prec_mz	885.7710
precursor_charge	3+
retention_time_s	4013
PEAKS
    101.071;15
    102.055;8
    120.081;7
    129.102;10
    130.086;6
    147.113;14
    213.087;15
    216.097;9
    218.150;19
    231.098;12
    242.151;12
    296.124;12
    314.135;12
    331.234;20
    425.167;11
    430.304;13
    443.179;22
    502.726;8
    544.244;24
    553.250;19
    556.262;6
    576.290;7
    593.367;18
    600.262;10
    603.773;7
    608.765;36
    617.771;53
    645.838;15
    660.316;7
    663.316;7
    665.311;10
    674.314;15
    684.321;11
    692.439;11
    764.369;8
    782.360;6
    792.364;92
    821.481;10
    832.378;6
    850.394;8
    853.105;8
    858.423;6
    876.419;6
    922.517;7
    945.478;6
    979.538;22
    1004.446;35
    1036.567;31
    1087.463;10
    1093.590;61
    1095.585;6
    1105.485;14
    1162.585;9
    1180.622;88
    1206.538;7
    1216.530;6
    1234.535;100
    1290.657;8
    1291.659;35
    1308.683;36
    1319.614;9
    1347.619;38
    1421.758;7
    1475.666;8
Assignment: FQRGSSEPDTEIQSGGGTEVYVLAK
Posterior probability: 0.99
Other contenders: none close
Mods: none
Elemental formula: C114H179N31O42
Theoretical neutral mass: 2654.2824 Da
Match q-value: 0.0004
Measured neutral mass: 2654.291 Da
Marked peaks: y1 +K at 147.113, y2 +A at 218.150, y3 +L at 331.234, y4 +V at 430.304, y5 +Y at 593.367, y6 +V at 692.439, y7 +E at 821.481, y8 +T at 922.517, y9 +G at 979.538, y10 +G at 1036.567, y11 +G at 1093.590, y12 +S at 1180.622, y13 +Q at 1308.683, y14 +I at 1421.758, b5 at 576.290, b6 +S at 663.316, b7 +E at 792.364, b9 +PD at 1004.446, b9^2 at 502.726, b10 +T at 1105.485, b10^2 at 553.250, b11 +E at 1234.535, b11^2 at 617.771, b12 +I at 1347.619, b12^2 at 674.314, b13 +Q at 1475.666, y1-H2O at 129.102, y1-NH3 at 130.086, y13-H2O at 1290.657, y13-NH3 at 1291.659, y13-H2O^2 at 645.838, b10-H2O^2 at 544.244, b11-H2O at 1216.530, b11-H2O^2 at 608.765, b12-H2O^2 at 665.311, a7 at 764.369, a11 at 1206.538, internal-PD at 213.087, internal-QS at 216.097, internal-TE at 231.098, internal-IQ at 242.151, internal-SEP-H2O at 296.124, internal-SEP at 314.135, internal-EPDT at 443.179, internal-PDTEI at 556.262, internal-PDTEIQ at 684.321, imm(Q) at 101.071, imm(E) at 102.055, imm(F) at 120.081

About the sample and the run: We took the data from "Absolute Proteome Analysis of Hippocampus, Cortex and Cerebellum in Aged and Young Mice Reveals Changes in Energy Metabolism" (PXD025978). Organism of origin: Mus musculus. Experimental condition: strain: C57BL/10J; extract: SDS lysate, MED FASP LysC and trypsin digest. Digested with trypsin. Fragmentation by HCD; spectra measured on Q Exactive HF.